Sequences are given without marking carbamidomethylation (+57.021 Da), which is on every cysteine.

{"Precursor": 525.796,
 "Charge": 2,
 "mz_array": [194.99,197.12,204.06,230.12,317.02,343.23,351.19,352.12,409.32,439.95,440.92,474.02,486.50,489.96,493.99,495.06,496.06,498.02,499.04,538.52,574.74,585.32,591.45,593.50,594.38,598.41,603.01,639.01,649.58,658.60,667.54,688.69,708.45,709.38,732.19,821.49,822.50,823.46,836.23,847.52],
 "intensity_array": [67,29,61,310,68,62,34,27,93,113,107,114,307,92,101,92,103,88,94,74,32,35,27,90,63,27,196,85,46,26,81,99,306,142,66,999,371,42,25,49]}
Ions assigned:
- y2+ +GK, 204.06
- y5+ +YIL, 593.50
- y6+ +D, 708.45
- y7+ +I, 821.49
- b2+ +TQ, 230.12
- b3+ +I, 343.23
- b7+, 847.52
- y6+ isotope, 709.38
- y7+ isotope, 822.50
Proposed sequence: TQIDYILGK - almost certain
Modifications: none
Explained intensity: 49%
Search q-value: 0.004
Observed mass: 1049.577 Da

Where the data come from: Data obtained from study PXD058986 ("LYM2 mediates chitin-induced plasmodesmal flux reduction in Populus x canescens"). Sampled organism(s): Populus tremula x Populus alba. Sample details: strain: INRA 717-1B4; material: leaf; extract: chitin bead affinity pull-down, SDS-PAGE gel slice in-gel tryptic digest. Protein digestion was performed with trypsin. Analysis was carried out on LTQ Orbitrap Velos. Fragments were measured at unit resolution, so match them within 0.5 m/z.